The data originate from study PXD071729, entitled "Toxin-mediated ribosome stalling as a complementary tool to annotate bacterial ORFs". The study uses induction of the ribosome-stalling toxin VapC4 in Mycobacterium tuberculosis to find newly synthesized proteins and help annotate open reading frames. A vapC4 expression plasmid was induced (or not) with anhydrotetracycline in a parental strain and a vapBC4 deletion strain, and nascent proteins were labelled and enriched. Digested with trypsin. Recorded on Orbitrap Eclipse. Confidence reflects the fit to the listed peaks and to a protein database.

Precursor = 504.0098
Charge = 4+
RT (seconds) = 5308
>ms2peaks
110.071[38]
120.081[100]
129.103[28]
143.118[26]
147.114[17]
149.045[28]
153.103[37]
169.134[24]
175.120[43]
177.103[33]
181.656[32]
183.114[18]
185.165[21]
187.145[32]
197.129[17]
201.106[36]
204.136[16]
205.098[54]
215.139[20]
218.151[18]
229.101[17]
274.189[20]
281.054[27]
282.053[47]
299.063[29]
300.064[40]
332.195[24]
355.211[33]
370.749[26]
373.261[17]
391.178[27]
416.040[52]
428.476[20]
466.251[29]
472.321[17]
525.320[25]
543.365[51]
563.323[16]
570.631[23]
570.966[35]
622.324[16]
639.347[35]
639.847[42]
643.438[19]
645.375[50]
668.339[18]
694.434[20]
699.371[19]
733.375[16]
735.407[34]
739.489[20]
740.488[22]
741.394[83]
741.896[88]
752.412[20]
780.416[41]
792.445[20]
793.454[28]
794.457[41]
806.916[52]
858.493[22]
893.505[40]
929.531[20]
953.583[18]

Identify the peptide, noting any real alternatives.
- FGVPMGFGGPHAGYLAVHAK, probability 99%

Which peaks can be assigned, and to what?
110.071: imm(H); 120.081: imm(F); 129.103: y(1)-H2O; 147.114: y(1); 177.103: a(2); 205.098: b(2); 218.151: y(2); 355.211: y(3); 525.320: y(5); 570.631: y(17)+++; 570.966: y(17)+++ isotope; 639.347: y(13)++; 639.847: y(13)++ isotope; 741.394: y(15)++; 741.896: y(15)++ isotope; 806.916: y(16)++; 858.493: y(8); 929.531: y(9)

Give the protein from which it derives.
Probable glycine dehydrogenase (decarboxylating) (gcvP, P9WN53), residues 273 to 292.

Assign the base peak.
m/z 120.081 represents imm(F), namely the immonium ion of phenylalanine.

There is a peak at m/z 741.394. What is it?
That peak, m/z 741.394, is y(15)++: the last 15 residues (GFGGPHAGYLAVHAK), charge 2+.